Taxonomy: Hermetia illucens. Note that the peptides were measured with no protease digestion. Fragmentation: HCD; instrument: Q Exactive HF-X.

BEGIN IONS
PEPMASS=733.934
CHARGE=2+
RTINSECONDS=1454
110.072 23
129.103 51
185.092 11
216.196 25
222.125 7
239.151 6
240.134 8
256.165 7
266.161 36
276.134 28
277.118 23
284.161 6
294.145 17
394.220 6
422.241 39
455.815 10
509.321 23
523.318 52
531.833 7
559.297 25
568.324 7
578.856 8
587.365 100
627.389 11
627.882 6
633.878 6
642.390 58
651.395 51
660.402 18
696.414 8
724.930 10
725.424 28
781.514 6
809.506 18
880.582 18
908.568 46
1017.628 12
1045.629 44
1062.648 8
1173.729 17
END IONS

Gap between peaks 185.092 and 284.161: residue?
Gap of 99.069 observed, consistent with residue mass 99.068 for valine (V).

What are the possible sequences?
[+42.0106]-AAVQRKLVHKQF
Reliability: 99%

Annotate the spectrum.
294.145 → y2
422.241 → y3
559.297 → y4
185.092 → b2
284.161 → b3
568.324 → b5
696.414 → b6
809.506 → b7
908.568 → b8
1045.629 → b9
523.318 → b9^2
1173.729 → b10
587.365 → b10^2
651.395 → b11^2
276.134 → y2-18
277.118 → y2-17
578.856 → b10-17^2
642.390 → b11-18^2
256.165 → a3
1017.628 → a9
724.930 → precursor-18^2
725.424 → precursor-17^2
266.161 → int. HK
394.220 → int. HKQ
110.072 → Imm-H

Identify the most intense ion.
The identity of the m/z 587.365 peak is b10^2: the first 10 residues (AAVQRKLVHK), charge 2+.

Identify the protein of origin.
Zasp-like motif domain-containing protein (HERILL_LOCUS4980, A0A7R8UJB3), residues 2 to 13.

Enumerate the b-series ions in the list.
b2, b3, b5, b6, b7, b8, b9, b10 and b11.